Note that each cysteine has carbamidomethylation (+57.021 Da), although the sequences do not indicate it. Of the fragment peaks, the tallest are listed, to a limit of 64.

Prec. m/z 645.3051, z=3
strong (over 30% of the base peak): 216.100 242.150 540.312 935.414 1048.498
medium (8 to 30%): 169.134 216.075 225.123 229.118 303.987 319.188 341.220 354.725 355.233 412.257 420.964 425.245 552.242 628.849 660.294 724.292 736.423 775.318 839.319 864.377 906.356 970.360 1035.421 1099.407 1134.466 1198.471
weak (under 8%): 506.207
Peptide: IQVAQPVVEMDGDEM[+15.9949]TR (0.99)
Modified residues: oxidation on M15; Monoisotopic mass: 1932.8921 Da; Cleavages seen: 10 of 16; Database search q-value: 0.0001; Source protein: Isocitrate dehydrogenase [NADP] (idh2, Q7ZUP6); Location: 42-58; Order taken from the database: I1-Q2, P6-V7, G12-D13, E14-R17
Annotated peaks: 242.15 -> b2, 540.31 -> b5, 724.29 -> y6, 1099.41 -> y9, 839.32 -> y7, 970.36 -> y8, 341.22 -> b3, 736.42 -> b7, 552.24 -> y4, 229.12 -> int(VE), 660.29 -> y6-CH4SO, 1198.47 -> y10, 225.12 -> b2-NH3, 1134.47 -> y10-CH4SO, 906.36 -> y8-CH4SO, 775.32 -> y7-CH4SO, 412.26 -> b4
Likely interfering peptide: LQIACVVEDDK (2+), giving 355.23 -> b3, 506.21 -> y4, 864.38 -> y7, 935.41 -> y8, 1048.50 -> y9

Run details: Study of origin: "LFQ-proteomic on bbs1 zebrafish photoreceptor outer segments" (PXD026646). The sample originates from Danio rerio. Experimental condition: material: photoreceptor outer segments (retina); genotype: bbs1 knockout; time: adult, 5 months; extract: sucrose gradient enriched outer segments. The proteins underwent trypsin digestion. The mass spectrometer used was Q Exactive HF, with HCD as the fragmentation method.